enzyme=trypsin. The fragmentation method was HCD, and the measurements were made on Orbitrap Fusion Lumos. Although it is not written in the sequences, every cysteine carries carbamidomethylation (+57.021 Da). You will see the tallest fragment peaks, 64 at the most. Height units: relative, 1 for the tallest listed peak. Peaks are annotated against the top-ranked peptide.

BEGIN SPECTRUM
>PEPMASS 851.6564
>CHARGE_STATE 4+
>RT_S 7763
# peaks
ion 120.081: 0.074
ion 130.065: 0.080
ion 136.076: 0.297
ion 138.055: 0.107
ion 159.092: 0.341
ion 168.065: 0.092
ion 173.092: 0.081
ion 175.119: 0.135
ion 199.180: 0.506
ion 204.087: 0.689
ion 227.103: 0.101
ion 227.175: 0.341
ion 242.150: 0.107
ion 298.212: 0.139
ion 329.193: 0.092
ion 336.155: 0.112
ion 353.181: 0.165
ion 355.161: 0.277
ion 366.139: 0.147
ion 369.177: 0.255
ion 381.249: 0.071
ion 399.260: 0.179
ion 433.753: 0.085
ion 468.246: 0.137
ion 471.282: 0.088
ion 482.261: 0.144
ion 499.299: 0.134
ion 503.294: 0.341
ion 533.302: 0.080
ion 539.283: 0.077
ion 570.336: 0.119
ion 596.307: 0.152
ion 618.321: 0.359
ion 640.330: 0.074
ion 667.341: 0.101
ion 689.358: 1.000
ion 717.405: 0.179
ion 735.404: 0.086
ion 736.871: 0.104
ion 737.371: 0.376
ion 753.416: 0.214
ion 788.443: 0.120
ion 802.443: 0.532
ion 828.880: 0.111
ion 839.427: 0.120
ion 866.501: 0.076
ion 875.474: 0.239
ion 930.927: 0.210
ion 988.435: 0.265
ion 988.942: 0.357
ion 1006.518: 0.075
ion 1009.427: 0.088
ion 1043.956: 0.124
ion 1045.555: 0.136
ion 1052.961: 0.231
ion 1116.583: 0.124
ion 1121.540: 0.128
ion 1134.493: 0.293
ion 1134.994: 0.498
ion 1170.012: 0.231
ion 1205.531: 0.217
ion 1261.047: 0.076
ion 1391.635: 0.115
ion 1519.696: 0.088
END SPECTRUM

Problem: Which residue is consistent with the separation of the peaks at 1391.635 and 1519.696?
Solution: Here the gap is 128.061, a match for glutamine (Q) with its residue mass of 128.059.

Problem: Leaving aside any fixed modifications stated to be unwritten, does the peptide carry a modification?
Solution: No modifications to list.

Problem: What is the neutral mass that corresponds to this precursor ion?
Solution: Computed: 3402.596 Da. Method: (m/z − 1.00728) × 4.

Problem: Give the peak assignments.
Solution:
y1	175.119
y4	503.294
y5	618.321
y6	689.358
y7	802.443
y10	1116.583
y12	1391.635
y13	1519.696
y14²⁺	828.880
y16²⁺	930.927
y17²⁺	988.435
y18²⁺	1052.961
y19²⁺	1134.493
y20²⁺	1170.012
y21²⁺	1205.531
b2	227.175
b3	298.212
b4	399.260
b7	753.416
b8	866.501
y18-H2O²⁺	1043.956
y22-NH3²⁺	1261.047
b4-H2O	381.249
b7-H2O	735.404
a2	199.180
AT internal	173.092
PE internal	227.103
QL internal	242.150
PEQ internal	355.161
PEQL internal	468.246
PEQLQ internal	596.307
PEQLQA internal	667.341
F immonium	120.081
Y immonium	136.076
W immonium	159.092
y17²⁺+i	988.942
y19²⁺+i	1134.994

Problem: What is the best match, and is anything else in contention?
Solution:
#1 IIATPEQLQAAYEDGFHQCDAGWLADQTVR (prob. 99%)